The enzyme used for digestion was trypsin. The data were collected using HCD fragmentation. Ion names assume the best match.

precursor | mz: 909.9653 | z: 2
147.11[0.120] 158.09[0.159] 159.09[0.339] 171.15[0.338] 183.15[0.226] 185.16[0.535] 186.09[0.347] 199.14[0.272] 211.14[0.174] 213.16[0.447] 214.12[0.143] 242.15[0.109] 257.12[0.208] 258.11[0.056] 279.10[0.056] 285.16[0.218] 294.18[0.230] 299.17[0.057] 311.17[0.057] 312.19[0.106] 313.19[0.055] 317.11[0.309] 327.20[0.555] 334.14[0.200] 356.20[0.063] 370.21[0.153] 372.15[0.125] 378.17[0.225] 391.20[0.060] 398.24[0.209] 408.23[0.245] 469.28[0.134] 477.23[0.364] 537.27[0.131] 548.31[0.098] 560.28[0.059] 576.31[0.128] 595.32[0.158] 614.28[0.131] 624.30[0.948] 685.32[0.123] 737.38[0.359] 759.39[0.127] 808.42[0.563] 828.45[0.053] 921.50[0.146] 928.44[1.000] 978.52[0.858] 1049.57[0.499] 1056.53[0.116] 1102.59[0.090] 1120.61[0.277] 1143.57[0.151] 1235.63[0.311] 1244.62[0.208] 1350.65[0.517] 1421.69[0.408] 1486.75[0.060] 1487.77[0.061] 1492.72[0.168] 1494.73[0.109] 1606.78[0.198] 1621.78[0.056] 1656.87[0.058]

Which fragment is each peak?
| m/z | ion |
|---|---|
| 147.11 | y1 |
| 158.09 | int(NA-28) |
| 185.16 | a2 |
| 186.09 | int(NA) |
| 213.16 | b2 |
| 214.12 | int(VN) |
| 242.15 | int(AGL) |
| 257.12 | int(NAA) |
| 258.11 | int(AAD) |
| 285.16 | int(VNA) |
| 294.18 | y2 |
| 313.19 | int(AAGL) |
| 327.20 | b3 |
| 356.20 | int(VNAA) |
| 372.15 | int(NAAD) |
| 391.20 | y3-17 |
| 398.24 | b4 |
| 408.23 | y3 |
| 469.28 | b5 |
| 537.27 | y4 |
| 624.30 | y5 |
| 737.38 | y6 |
| 808.42 | y7 |
| 921.50 | y8 |
| 978.52 | y9 |
| 1049.57 | y10 |
| 1102.59 | y11-18 |
| 1120.61 | y11 |
| 1235.63 | y12 |
| 1350.65 | y13 |
| 1421.69 | y14 |
| 1492.72 | y15 |
| 1606.78 | y16 |

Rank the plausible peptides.
IVNAADDAAGLAISENFK
Probability correct: 0.99

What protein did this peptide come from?
Flagellin (AZI86_09405, A0A150WRX7, Bdellovibrio bacteriovorus), residues 38 to 55 (shared; other genes: 4).